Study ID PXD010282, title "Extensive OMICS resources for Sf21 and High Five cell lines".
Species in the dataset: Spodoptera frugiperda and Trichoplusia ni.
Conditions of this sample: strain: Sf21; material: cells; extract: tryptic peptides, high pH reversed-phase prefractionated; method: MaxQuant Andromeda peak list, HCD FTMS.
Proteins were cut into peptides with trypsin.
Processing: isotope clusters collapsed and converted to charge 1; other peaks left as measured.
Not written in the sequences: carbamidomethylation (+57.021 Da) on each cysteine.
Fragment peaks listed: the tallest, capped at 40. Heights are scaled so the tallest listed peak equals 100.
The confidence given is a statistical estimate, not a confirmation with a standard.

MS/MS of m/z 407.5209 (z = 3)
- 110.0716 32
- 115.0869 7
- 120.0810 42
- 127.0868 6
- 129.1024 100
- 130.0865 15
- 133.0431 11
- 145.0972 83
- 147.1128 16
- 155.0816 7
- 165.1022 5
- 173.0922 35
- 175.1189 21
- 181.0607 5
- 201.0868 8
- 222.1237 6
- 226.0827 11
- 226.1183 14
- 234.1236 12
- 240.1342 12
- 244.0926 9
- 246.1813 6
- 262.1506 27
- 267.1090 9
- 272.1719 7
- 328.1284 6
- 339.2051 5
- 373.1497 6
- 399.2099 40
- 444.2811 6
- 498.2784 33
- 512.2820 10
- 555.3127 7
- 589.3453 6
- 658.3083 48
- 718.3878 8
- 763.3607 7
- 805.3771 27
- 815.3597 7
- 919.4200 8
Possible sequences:
1) TAENFCVHSR - 0.99
Chemical formula: C50H77N17O17S
Error: +0.4 ppm
Intensity explained: 61%
Protein: peptidylprolyl isomerase (LOC118265865, A0A2H1V350)
Position in protein: 490-499
Species: Spodoptera frugiperda
Identified fragments:
- H immonium, 110.0716
- F immonium, 120.0810
- C(cam) immonium, 133.0431
- a_2, 145.0972
- b_2-H2O, 155.0816
- b_2, 173.0922
- y_1, 175.1189
- internal AE, 201.0868
- internal EN-H2O, 226.0827
- internal EN, 244.0926
- y_2, 262.1506
- y_3, 399.2099
- y_4, 498.2784
- y_5, 658.3083
- y_6, 805.3771
- y_7, 919.4200